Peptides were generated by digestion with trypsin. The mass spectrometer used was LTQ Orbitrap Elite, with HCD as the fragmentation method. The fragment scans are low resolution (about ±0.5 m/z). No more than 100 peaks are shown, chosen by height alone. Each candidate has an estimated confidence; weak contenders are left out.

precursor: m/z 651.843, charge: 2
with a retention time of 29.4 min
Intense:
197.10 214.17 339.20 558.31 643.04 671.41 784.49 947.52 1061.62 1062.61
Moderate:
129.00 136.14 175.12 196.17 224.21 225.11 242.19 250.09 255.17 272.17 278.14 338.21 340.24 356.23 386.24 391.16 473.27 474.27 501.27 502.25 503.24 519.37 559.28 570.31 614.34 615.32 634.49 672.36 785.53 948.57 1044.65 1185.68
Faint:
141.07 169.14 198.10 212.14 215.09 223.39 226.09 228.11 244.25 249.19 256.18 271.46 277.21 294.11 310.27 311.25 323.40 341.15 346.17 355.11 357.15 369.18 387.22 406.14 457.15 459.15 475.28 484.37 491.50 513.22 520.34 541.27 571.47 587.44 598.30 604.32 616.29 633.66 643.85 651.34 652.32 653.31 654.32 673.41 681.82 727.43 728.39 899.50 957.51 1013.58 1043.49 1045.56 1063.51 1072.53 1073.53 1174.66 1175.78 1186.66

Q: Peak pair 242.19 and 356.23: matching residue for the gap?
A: The gap is 114.04, which matches asparagine (N), residue mass 114.04.

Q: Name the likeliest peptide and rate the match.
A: QINYILGDNPR - 99%

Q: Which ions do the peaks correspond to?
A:
y1: 175.12
y2: 272.17
y3: 386.24
y5: 558.31
y6: 671.41
y7: 784.49
y8: 947.52
y8++: 474.27
y9: 1061.62
y10: 1174.66
b2: 242.19
b3: 356.23
b4: 519.37
y2-NH3: 255.17
y3-NH3: 369.18
y5-NH3: 541.27
y6-NH3: 654.32
b2-H2O: 224.21
b3-H2O: 338.21
b3-NH3: 339.20
b4-NH3: 502.25
b5-H2O: 614.34
b6-H2O: 727.43
b8-H2O: 899.50
a2: 214.17
y4 or b4-H2O: 501.27
precursor-H2O++: 643.04
Imm-Y: 136.14
b3 isotope: 357.15
y3 isotope: 387.22
b4-NH3 isotope: 503.24
b4 isotope: 520.34
y5 isotope: 559.28
y6 isotope: 672.36
y7 isotope: 785.53
y8 isotope: 948.57
y9 isotope: 1062.61
y10 isotope: 1175.78

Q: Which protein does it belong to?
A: Glucanase (Ccel_0734, B8I7V6, Ruminiclostridium cellulolyticum), residues 403 to 413.

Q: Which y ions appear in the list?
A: y1, y2, y3, y5, y6, y7, y8, y9 and y10.

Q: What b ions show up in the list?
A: b2, b3 and b4.

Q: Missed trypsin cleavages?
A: None.